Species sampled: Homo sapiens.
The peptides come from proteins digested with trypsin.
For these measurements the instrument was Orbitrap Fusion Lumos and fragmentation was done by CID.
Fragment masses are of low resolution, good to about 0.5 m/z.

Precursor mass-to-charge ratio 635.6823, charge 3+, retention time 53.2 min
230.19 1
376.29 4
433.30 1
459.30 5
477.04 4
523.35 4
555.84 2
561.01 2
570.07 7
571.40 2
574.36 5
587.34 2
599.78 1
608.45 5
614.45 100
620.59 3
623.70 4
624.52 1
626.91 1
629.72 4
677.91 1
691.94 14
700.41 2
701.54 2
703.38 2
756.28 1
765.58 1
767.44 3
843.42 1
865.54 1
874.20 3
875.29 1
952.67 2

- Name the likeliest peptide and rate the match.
  1. (+229.16)-RPLPATSWEDM(+15.99)K(+229.16)	99%

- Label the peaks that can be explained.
  376.29	y1
477.04	b7^2+
523.35	y2
570.07	b8^2+
571.40	y7^2+
629.72	precursor-18^3+
691.94	b10^2+
767.44	y4
865.54	b6
952.67	b7

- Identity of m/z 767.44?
  mz=767.44; ion=y4; description=the last 4 residues (EDMK), charge 1+

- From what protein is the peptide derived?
  Zinc finger CCHC domain-containing protein 9 (ZCCHC9, Q8N567), residues 14 to 25.

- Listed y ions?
  y1, y2, y4 and y7.